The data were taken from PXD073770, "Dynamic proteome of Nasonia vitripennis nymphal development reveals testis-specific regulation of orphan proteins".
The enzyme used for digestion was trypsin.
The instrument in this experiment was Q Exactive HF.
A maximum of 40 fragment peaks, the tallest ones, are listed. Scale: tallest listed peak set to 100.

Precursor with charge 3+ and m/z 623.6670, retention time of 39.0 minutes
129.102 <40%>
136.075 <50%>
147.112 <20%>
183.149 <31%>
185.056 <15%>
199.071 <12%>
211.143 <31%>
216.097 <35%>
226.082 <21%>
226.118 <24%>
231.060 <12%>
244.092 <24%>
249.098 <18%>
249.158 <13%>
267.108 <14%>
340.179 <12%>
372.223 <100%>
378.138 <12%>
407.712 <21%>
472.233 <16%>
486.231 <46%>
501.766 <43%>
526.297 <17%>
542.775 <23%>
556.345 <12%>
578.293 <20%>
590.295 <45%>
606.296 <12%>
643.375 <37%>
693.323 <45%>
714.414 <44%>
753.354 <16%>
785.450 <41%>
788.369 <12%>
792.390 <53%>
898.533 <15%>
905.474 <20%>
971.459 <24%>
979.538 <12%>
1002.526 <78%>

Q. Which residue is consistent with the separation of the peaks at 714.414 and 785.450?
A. The spacing of 71.036 matches alanine (A), whose residue mass is 71.037.

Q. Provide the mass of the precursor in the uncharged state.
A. It is 1867.979 Da, since (m/z − 1.00728) × 3 gives that value.

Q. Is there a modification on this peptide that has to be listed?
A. No modification to report.

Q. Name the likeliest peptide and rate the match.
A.
1. KLGEHNYELAASALPQK, probability 99%

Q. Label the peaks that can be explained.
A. y(1)-H2O 129.102, immonium Y 136.075, y(1) 147.112, b(6)(2+) 340.179, y(3) 372.223, b(8)(2+) 486.231, b(9)(2+) 542.775, y(5) 556.345, b(10)(2+) 578.293, y(6) 643.375, y(7) 714.414, y(8) 785.450, y(9) 898.533, b(8) 971.459

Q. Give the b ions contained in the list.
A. b6, b8, b9 and b10.

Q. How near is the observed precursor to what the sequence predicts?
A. The theoretical m/z is 623.6670, which gives an error of 0.0 ppm.

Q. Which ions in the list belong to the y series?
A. y1, y3, y5, y6, y7, y8 and y9.

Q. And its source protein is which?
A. Apolipophorins (100120378, A0A7M7G5E8), residues 1188 to 1204.